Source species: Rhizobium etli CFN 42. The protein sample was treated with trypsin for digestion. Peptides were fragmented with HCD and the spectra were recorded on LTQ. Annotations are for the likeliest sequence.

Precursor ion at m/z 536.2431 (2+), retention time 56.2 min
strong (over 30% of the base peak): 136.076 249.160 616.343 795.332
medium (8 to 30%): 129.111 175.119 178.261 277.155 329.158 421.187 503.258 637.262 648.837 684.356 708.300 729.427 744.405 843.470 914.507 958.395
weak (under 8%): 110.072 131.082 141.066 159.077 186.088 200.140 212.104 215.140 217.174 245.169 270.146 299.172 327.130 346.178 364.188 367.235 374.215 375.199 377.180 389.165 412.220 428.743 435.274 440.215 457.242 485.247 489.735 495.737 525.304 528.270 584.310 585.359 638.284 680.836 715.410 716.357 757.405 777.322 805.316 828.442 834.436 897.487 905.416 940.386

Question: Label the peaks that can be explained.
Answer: 131.082 internal-SA-CO, 136.076 immonium Y, 141.066 internal-SA-H2O, 159.077 internal-SA, 175.119 y1, 249.160 a2, 277.155 b2, 346.178 b3-H2O, 364.188 b3, 389.165 y7-H2O 2+, 421.187 y3, 637.262 y5, 708.300 y6, 777.322 y7-H2O, 795.332 y7, 940.386 y8-H2O, 958.395 y8

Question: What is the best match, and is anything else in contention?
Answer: LYSATDMDR 99%

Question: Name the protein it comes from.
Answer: Plasmid partitioning protein RepAf2 (repAf2, Q2JZ81), residues 83 to 91.

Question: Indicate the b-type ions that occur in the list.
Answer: b2 and b3.

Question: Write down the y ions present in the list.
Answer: y1, y3, y5, y6, y7 and y8.

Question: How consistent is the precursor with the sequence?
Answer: theoretical_mz=536.2424; error=+1.3 ppm.